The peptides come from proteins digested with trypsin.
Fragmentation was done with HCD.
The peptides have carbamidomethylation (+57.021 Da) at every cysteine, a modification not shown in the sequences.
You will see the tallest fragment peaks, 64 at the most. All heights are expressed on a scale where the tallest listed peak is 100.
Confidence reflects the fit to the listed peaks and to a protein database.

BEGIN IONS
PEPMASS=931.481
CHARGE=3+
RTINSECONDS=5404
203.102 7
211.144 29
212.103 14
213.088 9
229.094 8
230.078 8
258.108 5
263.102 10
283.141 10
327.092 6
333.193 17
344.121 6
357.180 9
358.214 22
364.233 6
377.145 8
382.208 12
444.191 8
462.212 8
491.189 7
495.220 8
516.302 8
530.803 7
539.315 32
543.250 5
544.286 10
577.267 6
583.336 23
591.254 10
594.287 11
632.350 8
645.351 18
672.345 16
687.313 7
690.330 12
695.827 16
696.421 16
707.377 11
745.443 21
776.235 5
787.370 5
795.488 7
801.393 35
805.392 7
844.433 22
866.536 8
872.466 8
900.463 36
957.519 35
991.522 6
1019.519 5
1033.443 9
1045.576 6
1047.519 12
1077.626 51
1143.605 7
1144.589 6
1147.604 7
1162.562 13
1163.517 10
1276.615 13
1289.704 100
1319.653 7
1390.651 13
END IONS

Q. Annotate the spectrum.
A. {"y2": 333.193, "y4": 583.336, "y5": 696.421, "y6": 795.488, "y7": 866.536, "y9": 1077.626, "y9^2": 539.315, "y11": 1289.704, "y11^2": 645.351, "b2": 211.144, "b3": 358.214, "b5": 672.345, "b6": 801.393, "b7": 900.463, "b9": 1162.562, "b10": 1276.615, "b11": 1390.651, "y9-17^2": 530.803, "a7": 872.466, "int PN": 212.103, "int PD": 213.088, "int NN": 229.094, "int DN": 230.078, "int QE": 258.108, "int FD": 263.102, "int PNA": 283.141, "int DNN": 344.121, "int QEV": 357.180, "int IHI": 364.233, "int FDN": 377.145, "int PNAV": 382.208, "int WQE": 444.191, "int FWQ": 462.212, "int FDNN": 491.189, "int PDPNA": 495.220, "int FWQE": 591.254, "int PDPNAV": 594.287, "int PNAVIH": 632.350}

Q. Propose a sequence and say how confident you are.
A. PIFWQEVFDNNIPDPNAVIHIWK (confidence 99%)

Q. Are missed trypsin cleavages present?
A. Missed cleavages: none.

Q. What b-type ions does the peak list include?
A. b2, b3, b5, b6, b7, b9, b10 and b11.

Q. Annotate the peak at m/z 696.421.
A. m/z 696.421 = y5; the last 5 residues (IHIWK), charge 1+.

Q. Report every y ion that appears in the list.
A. y2, y4, y5, y6, y7, y9 and y11.